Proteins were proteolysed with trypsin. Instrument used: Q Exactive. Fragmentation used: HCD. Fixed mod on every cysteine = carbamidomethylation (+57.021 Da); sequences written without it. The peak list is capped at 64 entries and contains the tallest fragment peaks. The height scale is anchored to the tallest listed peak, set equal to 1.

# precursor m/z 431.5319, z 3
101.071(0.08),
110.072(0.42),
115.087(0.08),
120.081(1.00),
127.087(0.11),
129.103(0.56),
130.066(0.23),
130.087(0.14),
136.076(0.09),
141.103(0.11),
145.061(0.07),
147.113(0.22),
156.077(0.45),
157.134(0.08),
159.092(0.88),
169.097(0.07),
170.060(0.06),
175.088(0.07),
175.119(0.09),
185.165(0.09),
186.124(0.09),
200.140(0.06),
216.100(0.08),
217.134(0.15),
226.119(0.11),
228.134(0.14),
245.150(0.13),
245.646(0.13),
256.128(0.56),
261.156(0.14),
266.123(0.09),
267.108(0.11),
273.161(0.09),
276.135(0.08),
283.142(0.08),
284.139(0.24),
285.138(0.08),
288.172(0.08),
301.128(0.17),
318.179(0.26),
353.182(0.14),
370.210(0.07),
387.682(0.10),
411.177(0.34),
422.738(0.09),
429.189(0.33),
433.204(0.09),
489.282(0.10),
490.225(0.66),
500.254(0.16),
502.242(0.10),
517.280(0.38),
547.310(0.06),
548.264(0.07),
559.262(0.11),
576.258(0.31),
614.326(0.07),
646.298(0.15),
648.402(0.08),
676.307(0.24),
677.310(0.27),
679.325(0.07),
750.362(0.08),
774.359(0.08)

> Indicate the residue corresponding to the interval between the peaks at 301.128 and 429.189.
Observed 128.061, residue mass 128.059, matched to glutamine (Q).

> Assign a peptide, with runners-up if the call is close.
1) HYQFASGAFQH	99%

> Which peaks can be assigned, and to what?
| m/z | ion |
|---|---|
| 156.077 | y1 |
| 284.139 | y2 |
| 502.242 | y4 |
| 559.262 | y5 |
| 646.298 | y6 |
| 301.128 | b2 |
| 429.189 | b3 |
| 576.258 | b4 |
| 266.123 | y2-H2O |
| 267.108 | y2-NH3 |
| 411.177 | b3-H2O |
| 548.264 | a4 |
| 216.100 | internal ASG |
| 276.135 | internal GAF |
| 101.071 | imm. Q |
| 110.072 | imm. H |
| 120.081 | imm. F |
| 136.076 | imm. Y |

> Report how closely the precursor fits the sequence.
The error is +0.3 ppm, given a calculated m/z of 431.5317.

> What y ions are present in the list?
y1, y2, y4, y5 and y6.